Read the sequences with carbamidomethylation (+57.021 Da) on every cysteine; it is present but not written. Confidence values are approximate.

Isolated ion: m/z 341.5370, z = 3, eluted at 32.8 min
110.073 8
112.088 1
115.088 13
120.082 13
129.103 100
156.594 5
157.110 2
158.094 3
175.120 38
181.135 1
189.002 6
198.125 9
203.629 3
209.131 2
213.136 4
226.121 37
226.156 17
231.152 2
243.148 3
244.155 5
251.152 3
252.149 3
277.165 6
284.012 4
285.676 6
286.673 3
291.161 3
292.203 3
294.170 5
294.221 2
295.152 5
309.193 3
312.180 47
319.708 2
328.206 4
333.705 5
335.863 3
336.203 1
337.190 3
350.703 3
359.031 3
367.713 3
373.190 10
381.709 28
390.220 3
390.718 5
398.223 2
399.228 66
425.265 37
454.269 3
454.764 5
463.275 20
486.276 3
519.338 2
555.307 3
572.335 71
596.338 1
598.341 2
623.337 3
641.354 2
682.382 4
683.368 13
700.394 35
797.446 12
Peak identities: 175.120 [y1] | 312.180 [y2] | 156.594 [y2^2+] | 425.265 [y3] | 213.136 [y3^2+] | 572.335 [y4] | 286.673 [y4^2+] | 700.394 [y5] | 350.703 [y5^2+] | 797.446 [y6] | 399.228 [y6^2+] | 463.275 [y7^2+] | 226.156 [b2] | 598.341 [b5] | 157.110 [y1-H2O] | 158.094 [y1-NH3] | 294.170 [y2-H2O] | 295.152 [y2-NH3] | 555.307 [y4-NH3] | 683.368 [y5-NH3] | 390.718 [y6-NH3^2+] | 454.764 [y7-NH3^2+] | 209.131 [b2-NH3] | 291.161 [b5-NH3^2+] | 335.863 [p-NH3^3+] | 198.125 [internal PQ-CO] | 226.121 [internal PQ] | 251.152 [internal LH] | 373.190 [internal PQF] | 398.223 [internal FLH] | 486.276 [internal PQFL] | 623.337 [internal PQFLH] | 110.073 [immonium H] | 112.088 [immonium R-NH3] | 120.082 [immonium F]
Candidate peptides: {"PKPQFLHR": "99%"}
Modifications: none
Chemical formula: C48H75N15O10
Theoretical neutral mass: 1021.5821 Da
Error: +6.9 ppm
Backbone bonds with an ion: 7 of 7
From protein: DENN domain-containing protein 2C (DENND2C, Q68D51)
Residues: 355-362

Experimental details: Sample species: Homo sapiens. Fragmentation technique: HCD.